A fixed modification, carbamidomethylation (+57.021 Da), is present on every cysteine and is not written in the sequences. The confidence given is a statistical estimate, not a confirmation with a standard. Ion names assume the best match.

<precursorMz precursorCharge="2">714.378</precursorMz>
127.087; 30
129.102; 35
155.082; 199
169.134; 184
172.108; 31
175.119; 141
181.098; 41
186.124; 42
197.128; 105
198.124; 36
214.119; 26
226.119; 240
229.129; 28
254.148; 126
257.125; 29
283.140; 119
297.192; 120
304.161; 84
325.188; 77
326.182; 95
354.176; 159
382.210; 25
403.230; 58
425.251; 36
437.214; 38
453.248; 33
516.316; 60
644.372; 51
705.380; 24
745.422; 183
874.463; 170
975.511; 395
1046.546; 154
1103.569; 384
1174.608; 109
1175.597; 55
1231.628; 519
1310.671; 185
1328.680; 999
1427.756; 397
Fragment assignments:
m/z 127.087: internal-PG-CO
m/z 155.082: internal-PG
m/z 169.134: a2
m/z 175.119: y1
m/z 197.128: b2
m/z 226.119: internal-PGA
m/z 254.148: b3
m/z 257.125: internal-GAGA
m/z 283.140: internal-PGAG
m/z 297.192: a4
m/z 304.161: y2
m/z 325.188: b4
m/z 354.176: internal-PGAGA
m/z 382.210: b5
m/z 403.230: y3
m/z 425.251: a6
m/z 453.248: b6
m/z 516.316: y4
m/z 644.372: y5
m/z 705.380: precursor-H2O(2+)
m/z 745.422: y6
m/z 874.463: y7
m/z 975.511: y8
m/z 1046.546: y9
m/z 1103.569: y10
m/z 1174.608: y11
m/z 1231.628: y12
m/z 1310.671: y13-H2O
m/z 1328.680: y13
m/z 1427.756: precursor
Peptide: VPGAGATETQLVER (very high)
PTMs: none
Elemental formula: C60H102N18O22
Monoisotopic mass: 1426.7416 Da
Intensity explained: 93%
Observed mass: 1426.741 Da
Termini: one end was not made by the enzyme

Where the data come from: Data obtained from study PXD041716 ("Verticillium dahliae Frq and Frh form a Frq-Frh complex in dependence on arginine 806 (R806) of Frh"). The sample is from Verticillium dahliae JR2. Sample details: strain: JR2; material: mycelium; medium: simulated xylem medium; time: 2 days; extract: GFP pull-down eluate. Protease for the digest: trypsin. The experiment used Q Exactive HF as its mass spectrometer. Where isotope peaks gave a fragment's charge, it was converted to its singly charged m/z.